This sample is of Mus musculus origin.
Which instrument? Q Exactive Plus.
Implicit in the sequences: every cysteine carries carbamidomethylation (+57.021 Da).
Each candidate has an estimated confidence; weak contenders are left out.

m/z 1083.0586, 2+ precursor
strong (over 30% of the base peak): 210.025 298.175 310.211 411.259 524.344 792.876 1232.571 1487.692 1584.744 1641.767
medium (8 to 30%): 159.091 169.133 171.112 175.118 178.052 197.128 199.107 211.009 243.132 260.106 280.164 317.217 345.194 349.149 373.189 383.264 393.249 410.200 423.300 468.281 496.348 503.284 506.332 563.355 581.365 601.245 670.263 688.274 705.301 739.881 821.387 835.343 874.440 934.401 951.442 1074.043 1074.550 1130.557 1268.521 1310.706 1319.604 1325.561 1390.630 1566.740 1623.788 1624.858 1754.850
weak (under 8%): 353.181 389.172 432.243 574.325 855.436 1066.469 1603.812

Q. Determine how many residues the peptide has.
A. The peptide has 22 residues.

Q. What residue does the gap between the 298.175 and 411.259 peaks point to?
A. Observed difference: 113.084. Matching residue: leucine or isoleucine (L/I). Residue mass: 113.084.

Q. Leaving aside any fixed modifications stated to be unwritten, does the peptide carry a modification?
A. No, none.

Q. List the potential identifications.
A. TPVLLGPPASPCTGGWAADGLK
Posterior probability: 99%

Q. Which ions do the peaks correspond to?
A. y17 (1641.767) | y16 (1584.744) | b4 (411.259) | y16++ (792.876) | b3 (298.175) | y12 (1232.571) | PVL internal (310.211) | y15 (1487.692) | b5 (524.344) | b6-H2O (563.355) | y18 (1754.850) | b6 (581.365) | y13 (1319.604) | a4 (383.264) | PV internal (197.128) | b5-H2O (506.332) | precursor-NH3++ (1074.550) | y3 (317.217) | PV-CO internal (169.133) | a5 (496.348) | b2 (199.107) | PVLL internal (423.300) | b4-H2O (393.249) | y17++ (821.387) | b3-H2O (280.164) | y14 (1390.630) | a2 (171.112) | precursor-H2O++ (1074.043) | W immonium (159.091) | y9 (874.440) | y5 (503.284) | y16-H2O (1566.740) | y4 (432.243) | PPAS internal (353.181)

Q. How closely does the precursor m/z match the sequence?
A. A theoretical m/z of 1083.0566 puts the error at +1.8 ppm.